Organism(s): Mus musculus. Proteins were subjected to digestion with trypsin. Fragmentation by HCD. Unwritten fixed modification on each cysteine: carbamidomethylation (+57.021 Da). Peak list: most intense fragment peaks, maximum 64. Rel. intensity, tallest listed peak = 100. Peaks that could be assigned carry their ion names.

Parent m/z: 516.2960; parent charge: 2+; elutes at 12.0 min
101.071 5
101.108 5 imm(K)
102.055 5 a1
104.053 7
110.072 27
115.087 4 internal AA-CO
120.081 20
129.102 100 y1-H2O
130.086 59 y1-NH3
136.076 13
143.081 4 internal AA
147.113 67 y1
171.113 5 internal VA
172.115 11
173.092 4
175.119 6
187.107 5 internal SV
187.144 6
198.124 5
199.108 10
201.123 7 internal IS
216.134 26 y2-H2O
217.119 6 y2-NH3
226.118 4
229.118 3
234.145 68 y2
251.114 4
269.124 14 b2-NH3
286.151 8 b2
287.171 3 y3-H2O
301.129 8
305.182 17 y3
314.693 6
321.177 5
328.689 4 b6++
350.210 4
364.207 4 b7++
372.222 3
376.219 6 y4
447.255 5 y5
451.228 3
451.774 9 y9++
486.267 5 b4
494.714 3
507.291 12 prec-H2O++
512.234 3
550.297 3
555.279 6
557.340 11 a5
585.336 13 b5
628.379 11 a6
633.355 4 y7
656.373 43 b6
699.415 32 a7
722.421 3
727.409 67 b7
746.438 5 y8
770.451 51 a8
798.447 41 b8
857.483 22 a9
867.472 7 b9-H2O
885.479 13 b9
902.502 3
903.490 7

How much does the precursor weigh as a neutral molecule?
1030.577 Da, the result of (m/z minus 1.00728) times 2.

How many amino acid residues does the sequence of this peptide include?
10 residues in total.

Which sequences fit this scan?
ERISVAAASK
Assignment confidence: very high

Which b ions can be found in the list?
b2, b4, b5, b6, b7, b8 and b9.

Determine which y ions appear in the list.
y1, y2, y3, y4, y5, y7, y8 and y9.